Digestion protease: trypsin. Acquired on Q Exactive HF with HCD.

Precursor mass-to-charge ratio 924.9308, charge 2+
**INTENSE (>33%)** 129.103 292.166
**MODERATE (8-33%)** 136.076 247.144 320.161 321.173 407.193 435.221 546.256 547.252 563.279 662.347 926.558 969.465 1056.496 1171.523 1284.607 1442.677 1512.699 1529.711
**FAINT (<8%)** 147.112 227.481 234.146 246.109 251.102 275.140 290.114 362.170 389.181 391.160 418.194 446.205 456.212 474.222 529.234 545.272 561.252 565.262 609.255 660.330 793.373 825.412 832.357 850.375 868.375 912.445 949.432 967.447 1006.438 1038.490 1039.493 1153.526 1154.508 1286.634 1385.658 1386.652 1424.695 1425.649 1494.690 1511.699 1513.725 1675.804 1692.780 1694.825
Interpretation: [Carbamidomethyl]-VYSGTLDSGSYVQNSSK (70%)
Observed mass: 1847.847 Da
Peak assignments: a1 = 129.103, immonium Y = 136.076, y1 = 147.112, y2 = 234.146, SGT internal = 246.109, YS internal = 251.102, a2 = 292.166, b2 = 320.161, b3-H2O = 389.181, b3 = 407.193, y4-NH3 = 418.194, y4 = 435.221, b4-H2O = 446.205, y5-H2O = 545.272, y5-NH3 = 546.256, b5-H2O = 547.252, y5 = 563.279, b5 = 565.262, b6-H2O = 660.330, y6 = 662.347, b7 = 793.373, y7 = 825.412, y8 = 912.445, y9 = 969.465, y10-H2O = 1038.490, y10 = 1056.496, y11-NH3 = 1154.508, y11 = 1171.523, y12 = 1284.607, y13 = 1385.658, y13 iso1 = 1386.652, y14-NH3 = 1425.649, y14 = 1442.677, y15-H2O = 1511.699, y15-H2O iso1 = 1512.699, y15 = 1529.711, y16 = 1692.780